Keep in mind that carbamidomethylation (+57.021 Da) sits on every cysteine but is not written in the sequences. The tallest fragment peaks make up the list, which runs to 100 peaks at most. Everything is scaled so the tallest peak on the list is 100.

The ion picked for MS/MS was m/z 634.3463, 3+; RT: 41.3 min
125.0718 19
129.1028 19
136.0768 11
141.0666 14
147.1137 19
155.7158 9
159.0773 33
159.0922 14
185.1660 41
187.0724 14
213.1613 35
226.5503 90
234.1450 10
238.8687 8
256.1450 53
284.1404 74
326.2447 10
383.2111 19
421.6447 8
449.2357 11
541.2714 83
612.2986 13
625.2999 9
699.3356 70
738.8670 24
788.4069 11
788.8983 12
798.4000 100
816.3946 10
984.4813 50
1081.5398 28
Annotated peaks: y1 147.11, y11(2+) 625.30, y14(2+) 738.87, y15(2+) 788.41, b2 213.16, b3 326.24, y1-H2O 129.10, a2 185.17
Ranked matches:
1) VLIVGAVSSGEEKQVEEK | very likely, 90%
Modifications: none; Elemental formula: C82H141N21O30; Calculated monoisotopic mass: 1900.0153 Da; Precursor error: +0.9 ppm; Matched intensity: 18%; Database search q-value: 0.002; Source protein: Mitochondrial escape protein 2 (FOMPIDRAFT_152526, S8E6E8); Protein positions: 537-554; Observed mass: 1900.017 Da; Order not shown by the fragments: V1-L2, G5-V7, S8-E17

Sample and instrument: The sample derives from Fomitopsis pinicola. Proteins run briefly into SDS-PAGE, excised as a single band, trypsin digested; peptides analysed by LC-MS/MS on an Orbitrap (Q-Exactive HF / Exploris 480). Protease for the digest: trypsin. Data were collected on Orbitrap Exploris 480.